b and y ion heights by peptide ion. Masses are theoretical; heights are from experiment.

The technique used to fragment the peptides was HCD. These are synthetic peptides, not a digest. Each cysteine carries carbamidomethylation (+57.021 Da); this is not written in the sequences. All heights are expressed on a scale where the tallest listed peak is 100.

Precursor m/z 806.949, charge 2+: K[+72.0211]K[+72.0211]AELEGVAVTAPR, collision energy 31
175.119	100	y1
272.172	27	y2
343.209	9	y3
357.219	1	y7(2+)
401.239	45	b2
444.257	11	y4
450.251	1	y9(2+)
472.277	26	b3
543.325	7	y5
571.314	1	y11(2+)
585.324	1	b10(2+)
601.319	10	b4
614.362	15	y6
713.430	3	y7
714.403	10	b5
770.452	34	y8
899.495	21	y9
999.536	1	b8
1012.579	22	y10
1070.573	1	b9
1141.621	18	y11
1212.658	57	y12
1412.774	4	y13

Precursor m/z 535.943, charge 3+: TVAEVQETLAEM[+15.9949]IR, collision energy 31
175.119	79	y1
201.123	100	b2
272.160	23	b3
288.203	28	y2
318.163	6	y5(2+)
374.705	1	y6(2+)
401.203	13	b4
435.238	20	y3
500.271	35	b5
553.779	2	y9(2+)
564.281	31	y4
603.313	16	y10(2+)
628.330	4	b6
635.318	78	y5
748.402	29	y6
757.373	9	b7
849.450	17	y7
858.420	1	b8
978.492	11	y8

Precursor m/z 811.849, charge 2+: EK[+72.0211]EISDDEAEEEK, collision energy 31
147.113	17	y1
276.155	28	y2
330.166	50	b2
405.198	14	y3
445.193	1	b7(2+)
459.209	38	b3
534.241	17	y4
545.233	3	b9(2+)
572.293	4	b4
582.749	1	y10(2+)
605.278	23	y5
674.275	1	b11(2+)
734.320	14	y6
849.347	28	y7
964.374	18	y8
1051.406	100	y9
1164.490	31	y10
1218.501	1	b10
1293.533	48	y11

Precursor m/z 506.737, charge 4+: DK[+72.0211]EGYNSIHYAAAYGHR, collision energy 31
156.593	1	y2(2+)
175.119	17	y1
266.635	3	y4(2+)
302.154	2	y5(2+)
312.178	2	y2
316.150	7	b2
337.672	2	y6(2+)
349.170	1	y9(3+)
369.199	11	y3
427.191	2	b10(3+)
445.193	3	b3
450.870	1	b11(3+)
454.722	1	y8(2+)
490.222	6	b8(2+)
502.214	1	b4
508.244	100	y13(3+)
527.252	1	y14(3+)
532.263	6	y4
603.300	3	y5
623.310	2	y11(2+)
674.337	2	y6
745.374	4	y7
790.374	1	y14(2+)
828.370	1	b14(2+)
908.437	1	y8
1045.496	1	y9

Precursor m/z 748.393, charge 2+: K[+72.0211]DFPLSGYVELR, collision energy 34
175.119	8	y1
288.203	13	y2
316.150	41	b2
417.246	5	y3
463.219	36	b3
516.314	4	y4
517.287	6	y9(2+)
560.271	2	b4
590.822	4	y10(2+)
679.377	4	y5
736.399	16	y6
823.431	37	y7
936.515	21	y8
1033.568	100	y9
1180.636	23	y10
1295.663	12	y11

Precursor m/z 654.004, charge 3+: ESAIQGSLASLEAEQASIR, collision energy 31
175.119	64	y1
217.082	16	b2
287.669	6	y5(2+)
288.119	38	b3
288.203	11	y2
352.190	3	y6(2+)
375.235	37	y3
401.203	35	b4
446.272	54	y4
529.262	9	b5
552.288	6	y10(2+)
574.331	64	y5
586.283	13	b6
673.315	19	b7
703.373	69	y6
774.410	77	y7
786.399	25	b8
857.436	7	b9
903.453	100	y8
944.468	14	b10
1016.537	18	y9
1057.552	8	b11
1103.569	28	y10
1174.606	4	y11
1186.595	1	b12
1257.632	3	b13
1287.690	3	y12

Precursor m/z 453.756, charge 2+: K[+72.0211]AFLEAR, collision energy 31
175.119	59	y1
246.156	29	y2
272.160	45	b2
318.179	1	y5(2+)
375.199	19	y3
419.229	29	b3
488.283	27	y4
532.313	3	b4
635.351	100	y5
661.356	1	b5
706.388	55	y6

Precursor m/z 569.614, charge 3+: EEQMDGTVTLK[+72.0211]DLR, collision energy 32
175.119	44	y1
259.092	5	b2
288.203	62	y2
302.177	7	y4(2+)
358.719	2	y5(2+)
387.151	31	b3
403.230	31	y3
409.243	18	y6(2+)
595.325	4	y10(2+)
603.346	45	y4
633.218	6	b5
690.240	3	b6
716.430	48	y5
789.396	3	y13(2+)
791.288	5	b7
817.478	100	y6
916.546	14	y7
1017.594	1	y8

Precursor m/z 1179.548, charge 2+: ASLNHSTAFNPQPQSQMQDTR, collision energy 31
159.076	1	b2
175.119	15	y1
276.167	92	y2
386.203	6	b4
391.194	11	y3
519.252	14	y4
523.262	32	b5
610.294	39	b6
650.293	12	y5
711.342	17	b7
747.360	3	b14(2+)
778.351	4	y6
782.379	26	b8
865.383	11	y7
929.448	32	b9
986.950	28	y17(2+)
1041.969	1	b19(2+)
1043.490	65	b10
1043.972	4	y18(2+)
1090.495	97	y9
1092.492	17	b20(2+)
1140.543	4	b11
1218.553	9	y10
1268.602	25	b12
1315.606	100	y11
1429.649	34	y12
1493.713	4	b14
1576.717	19	y13
1647.754	18	y14
1748.802	12	y15
1835.834	20	y16

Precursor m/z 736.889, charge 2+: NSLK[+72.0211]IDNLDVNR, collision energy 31
175.119	16	y1
202.082	33	b2
289.162	13	y2
315.166	42	b3
388.230	28	y3
503.257	19	y4
515.282	25	b4
543.277	1	b9(2+)
579.809	5	y9(2+)
616.341	10	y5
628.366	2	b5
636.351	4	y10(2+)
730.384	27	y6
743.393	1	b6
845.411	66	y7
857.436	1	b7
958.495	100	y8
970.520	1	b8
1085.547	1	b9
1158.611	48	y9
1184.616	1	b10
1271.695	12	y10
1358.727	2	y11

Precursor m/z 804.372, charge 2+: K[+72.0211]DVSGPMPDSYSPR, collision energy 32
175.119	12	y1
272.172	16	y2
316.150	100	b2
359.204	15	y3
411.193	6	y7(2+)
415.219	67	b3
500.226	10	b9(2+)
502.251	16	b4
522.267	5	y4
553.750	5	y10(2+)
559.272	7	b5
609.299	30	y5
656.325	2	b6
724.326	4	y6
787.365	8	b7
821.379	71	y7
952.419	1	y8
999.445	1	b9
1049.472	41	y9
1106.494	60	y10
1193.526	62	y11
1292.594	11	y12
1336.573	1	b12
1407.621	8	y13

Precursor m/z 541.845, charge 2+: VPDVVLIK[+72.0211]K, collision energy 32
147.113	49	y1
197.128	18	b2
312.155	50	b3
347.229	31	y2
411.224	36	b4
460.313	27	y3
492.310	100	y8(2+)
510.292	4	b5
573.397	25	y4
623.376	5	b6
672.465	47	y5
736.460	1	b7
771.534	18	y6
886.561	41	y7
983.614	21	y8

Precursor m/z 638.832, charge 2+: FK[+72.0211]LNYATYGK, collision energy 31
147.113	29	y1
204.134	41	y2
270.145	6	y5(2+)
348.192	96	b2
367.198	58	y3
408.698	2	y7(2+)
461.276	9	b3
465.240	3	y8(2+)
468.245	33	y4
537.269	1	b8(2+)
539.282	30	y5
565.298	11	y9(2+)
575.319	4	b4
702.346	33	y6
738.382	12	b5
809.419	1	b6
816.389	48	y7
910.467	3	b7
929.473	100	y8
1129.589	11	y9